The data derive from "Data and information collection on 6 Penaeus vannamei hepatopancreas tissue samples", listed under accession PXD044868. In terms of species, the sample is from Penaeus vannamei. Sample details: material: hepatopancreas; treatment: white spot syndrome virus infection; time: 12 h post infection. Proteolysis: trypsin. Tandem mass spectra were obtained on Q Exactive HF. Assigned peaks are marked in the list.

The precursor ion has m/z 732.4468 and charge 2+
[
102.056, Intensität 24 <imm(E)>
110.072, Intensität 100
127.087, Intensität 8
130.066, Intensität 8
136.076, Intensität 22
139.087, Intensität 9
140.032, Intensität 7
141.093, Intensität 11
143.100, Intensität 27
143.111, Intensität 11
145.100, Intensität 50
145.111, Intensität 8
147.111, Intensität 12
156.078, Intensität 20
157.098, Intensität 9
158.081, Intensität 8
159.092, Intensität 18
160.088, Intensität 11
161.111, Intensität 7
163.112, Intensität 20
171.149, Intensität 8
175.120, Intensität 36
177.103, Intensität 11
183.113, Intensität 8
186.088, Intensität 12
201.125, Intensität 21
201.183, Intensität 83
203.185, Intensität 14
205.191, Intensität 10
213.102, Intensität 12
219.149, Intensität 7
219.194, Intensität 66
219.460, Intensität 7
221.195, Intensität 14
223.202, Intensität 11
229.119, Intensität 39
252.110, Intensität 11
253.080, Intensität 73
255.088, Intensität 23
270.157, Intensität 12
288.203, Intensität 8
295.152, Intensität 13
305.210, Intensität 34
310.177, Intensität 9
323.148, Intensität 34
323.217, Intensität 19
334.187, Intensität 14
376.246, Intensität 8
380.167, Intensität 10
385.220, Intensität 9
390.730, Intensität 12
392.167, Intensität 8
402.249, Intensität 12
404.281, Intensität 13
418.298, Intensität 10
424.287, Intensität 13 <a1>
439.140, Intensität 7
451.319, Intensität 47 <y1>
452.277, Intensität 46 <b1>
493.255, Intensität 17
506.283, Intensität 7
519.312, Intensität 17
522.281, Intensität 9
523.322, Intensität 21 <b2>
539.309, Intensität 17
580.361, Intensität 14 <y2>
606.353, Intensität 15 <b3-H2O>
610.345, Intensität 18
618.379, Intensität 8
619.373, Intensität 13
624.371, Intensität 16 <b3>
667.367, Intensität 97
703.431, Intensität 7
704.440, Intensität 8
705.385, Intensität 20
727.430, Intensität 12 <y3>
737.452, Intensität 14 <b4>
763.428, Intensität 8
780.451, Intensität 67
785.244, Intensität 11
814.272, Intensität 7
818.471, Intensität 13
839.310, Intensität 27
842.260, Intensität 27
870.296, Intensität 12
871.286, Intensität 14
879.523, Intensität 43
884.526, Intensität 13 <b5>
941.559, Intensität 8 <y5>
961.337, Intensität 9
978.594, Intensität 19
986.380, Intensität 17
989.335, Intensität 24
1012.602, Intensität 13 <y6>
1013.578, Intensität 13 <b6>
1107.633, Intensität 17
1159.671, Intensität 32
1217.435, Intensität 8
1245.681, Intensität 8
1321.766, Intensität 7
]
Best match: (+304.21)-FATLFEK(+304.21)
Estimated confidence: 80%